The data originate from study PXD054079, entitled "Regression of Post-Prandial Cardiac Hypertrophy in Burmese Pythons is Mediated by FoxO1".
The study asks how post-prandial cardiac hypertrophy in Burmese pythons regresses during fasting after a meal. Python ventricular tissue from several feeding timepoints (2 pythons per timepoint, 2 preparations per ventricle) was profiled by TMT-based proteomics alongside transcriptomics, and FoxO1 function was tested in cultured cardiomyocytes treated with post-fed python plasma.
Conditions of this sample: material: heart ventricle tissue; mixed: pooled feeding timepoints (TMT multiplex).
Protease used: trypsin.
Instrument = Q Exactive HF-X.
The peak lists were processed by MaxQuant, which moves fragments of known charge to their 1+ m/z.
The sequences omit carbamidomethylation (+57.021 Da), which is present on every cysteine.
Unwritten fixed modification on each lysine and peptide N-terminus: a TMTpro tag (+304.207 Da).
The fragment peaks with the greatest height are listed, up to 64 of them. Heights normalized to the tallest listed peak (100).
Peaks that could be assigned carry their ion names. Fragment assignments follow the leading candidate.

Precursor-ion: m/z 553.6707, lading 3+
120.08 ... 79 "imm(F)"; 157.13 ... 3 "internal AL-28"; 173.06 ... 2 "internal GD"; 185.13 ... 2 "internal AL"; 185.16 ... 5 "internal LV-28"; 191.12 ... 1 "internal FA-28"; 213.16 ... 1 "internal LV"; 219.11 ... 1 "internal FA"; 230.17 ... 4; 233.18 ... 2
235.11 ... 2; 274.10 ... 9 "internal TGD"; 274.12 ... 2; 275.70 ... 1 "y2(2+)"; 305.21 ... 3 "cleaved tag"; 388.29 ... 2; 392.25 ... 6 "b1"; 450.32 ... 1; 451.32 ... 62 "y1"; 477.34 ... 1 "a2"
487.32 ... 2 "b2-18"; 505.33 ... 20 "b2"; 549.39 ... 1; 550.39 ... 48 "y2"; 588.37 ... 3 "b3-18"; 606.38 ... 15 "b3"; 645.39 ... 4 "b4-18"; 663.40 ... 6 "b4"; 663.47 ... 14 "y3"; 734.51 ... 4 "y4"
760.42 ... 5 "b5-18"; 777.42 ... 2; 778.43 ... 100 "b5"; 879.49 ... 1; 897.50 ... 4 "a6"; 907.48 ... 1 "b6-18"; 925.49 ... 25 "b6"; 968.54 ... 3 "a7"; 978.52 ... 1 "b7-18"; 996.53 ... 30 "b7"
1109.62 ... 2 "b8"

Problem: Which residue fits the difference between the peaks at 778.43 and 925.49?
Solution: The gap is 147.06, which matches phenylalanine (F), residue mass 147.07.

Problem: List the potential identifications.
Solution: SITGDFALVK (confident, 99%)

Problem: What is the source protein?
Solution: Succinyl-CoA:3-ketoacid-coenzyme A transferase (OXCT1, A0A9F2KWL1), residues 213 to 222.